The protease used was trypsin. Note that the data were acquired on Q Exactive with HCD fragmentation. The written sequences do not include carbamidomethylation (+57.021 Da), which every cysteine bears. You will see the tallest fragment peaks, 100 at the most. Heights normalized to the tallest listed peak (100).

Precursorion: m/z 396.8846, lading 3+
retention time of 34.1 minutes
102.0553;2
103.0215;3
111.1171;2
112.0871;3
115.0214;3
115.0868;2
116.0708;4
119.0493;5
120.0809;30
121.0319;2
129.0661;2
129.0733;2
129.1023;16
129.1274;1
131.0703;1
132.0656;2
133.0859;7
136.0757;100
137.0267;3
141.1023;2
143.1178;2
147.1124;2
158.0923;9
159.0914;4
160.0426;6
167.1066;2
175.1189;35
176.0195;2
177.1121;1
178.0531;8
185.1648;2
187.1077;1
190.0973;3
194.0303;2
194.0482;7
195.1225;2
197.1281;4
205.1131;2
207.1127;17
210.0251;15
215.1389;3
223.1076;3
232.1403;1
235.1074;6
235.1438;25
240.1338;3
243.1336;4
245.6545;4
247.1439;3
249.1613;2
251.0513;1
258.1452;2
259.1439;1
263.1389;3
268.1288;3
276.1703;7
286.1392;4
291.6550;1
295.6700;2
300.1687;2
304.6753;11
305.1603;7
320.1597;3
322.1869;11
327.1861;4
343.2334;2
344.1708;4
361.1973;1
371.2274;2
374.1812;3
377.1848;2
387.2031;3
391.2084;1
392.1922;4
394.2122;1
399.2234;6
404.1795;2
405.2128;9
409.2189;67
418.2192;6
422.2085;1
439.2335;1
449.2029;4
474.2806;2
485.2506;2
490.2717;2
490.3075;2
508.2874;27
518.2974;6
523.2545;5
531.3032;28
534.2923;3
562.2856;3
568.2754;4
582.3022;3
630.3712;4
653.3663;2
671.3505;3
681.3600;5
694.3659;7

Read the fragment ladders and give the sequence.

Precursor: m/z 396.8846; charge: 3+; neutral mass: 1187.632 Da.

y series (read from the C-terminus; start 19.018, water plus a proton):
y1 175.1189: +156.1011 = R
y2 322.1869: +147.0680 = F
y3 409.2189: +87.0320 = S
y4 508.2874: +99.0685 = V
y5 671.3505: +163.0631 = Y
Between the last y ion and the whole peptide (MH+): 517.29 = an open gap

Start at 1.007 (a proton) and follow the b series from the N-terminus:
b2 276.1703: +275.1630 = possibly F + K (order not shown)
b3 405.2128: +129.0425 = E
b4 518.2974: +113.0846 = L/I
b5 681.3600: +163.0626 = Y

The steps fix <275.1630>ELYVSFR, where a mass stands for residues that they leave open. Leu and Ile weigh the same, so both are written L.

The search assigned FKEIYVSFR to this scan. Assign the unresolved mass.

- FK: calculated 275.163, observed 275.1630
The peptide's calculated mass is 1187.634 Da.

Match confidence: near certain, 99%
Fragment annotation:
136.0757 → Imm-Y
409.2189 → y3
175.1189 → y1
120.0809 → Imm-F
508.2874 → y4
235.1438 → int YV-CO
207.1127 → int SF-CO
322.1869 → y2
158.0923 → y1-NH3
405.2128 → b3
276.1703 → b2
305.1603 → y2-NH3
518.2974 → b4
235.1074 → int SF
681.3600 → b5
392.1922 → y3-NH3
243.1336 → int EI
263.1389 → int YV
240.1338 → int KE-H2O
671.3505 → y5
387.2031 → b3-H2O
112.0871 → Imm-R-NH3
534.2923 → int KEIY
215.1389 → int EI-CO
371.2274 → int KEI
653.3663 → a5
490.2717 → y4-H2O
102.0553 → Imm-E
258.1452 → int KE
205.1131 → y3++
187.1077 → int VS
259.1439 → b2-NH3
391.2084 → parent-NH3+++